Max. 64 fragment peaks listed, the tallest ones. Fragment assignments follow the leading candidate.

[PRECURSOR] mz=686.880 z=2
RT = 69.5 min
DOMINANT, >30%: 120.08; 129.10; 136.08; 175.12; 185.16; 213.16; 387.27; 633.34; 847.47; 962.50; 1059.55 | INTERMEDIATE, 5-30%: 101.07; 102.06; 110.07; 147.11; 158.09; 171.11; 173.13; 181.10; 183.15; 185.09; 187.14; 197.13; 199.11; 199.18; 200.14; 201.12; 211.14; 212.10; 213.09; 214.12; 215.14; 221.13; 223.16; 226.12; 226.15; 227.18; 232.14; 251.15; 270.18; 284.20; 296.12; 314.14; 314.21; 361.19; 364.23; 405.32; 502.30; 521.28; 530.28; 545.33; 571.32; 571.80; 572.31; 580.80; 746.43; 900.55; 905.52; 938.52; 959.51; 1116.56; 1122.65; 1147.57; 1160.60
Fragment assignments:
175.12 → y1
387.27 → y3
502.30 → y4
633.34 → y5
746.43 → y6
847.47 → y7
962.50 → y8
1059.55 → y9
530.28 → y9(2+)
1160.60 → y10
580.80 → y10(2+)
213.16 → b2
314.21 → b3
158.09 → y1-17
521.28 → y9-18(2+)
571.80 → y10-18(2+)
185.16 → a2
171.11 → int. TP-28
181.10 → int. TP-18
185.09 → int. PD-28
187.14 → int. LT-28
197.13 → int. LT-18
199.11 → int. TP
213.09 → int. PD
215.14 → int. LT
296.12 → int. TPD-18
314.14 → int. TPD
Assignment: VLTPDTLMDLVR (prob. 99%)
Cleavages seen: 9 of 11; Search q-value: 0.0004; From protein: Amino acid transporter (Eaat1, A0A6H2EJK0); Protein positions: 139-150; Taxon: Drosophila melanogaster; Order not fixed by the main ion series: V1-L2, L10-V11

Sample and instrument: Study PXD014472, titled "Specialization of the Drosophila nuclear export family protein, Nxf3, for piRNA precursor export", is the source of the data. The origin of the sample is Drosophila melanogaster. Sample conditions: strain: w1118; material: ovary; genotype: wild type (control); time: 3-5 days old; treatment: Nxf3 immunoprecipitation; extract: anti-Nxf3 immunoprecipitate, on-bead trypsin digest. Protease for the digest: trypsin. Instrument = Q Exactive HF; fragmentation = HCD.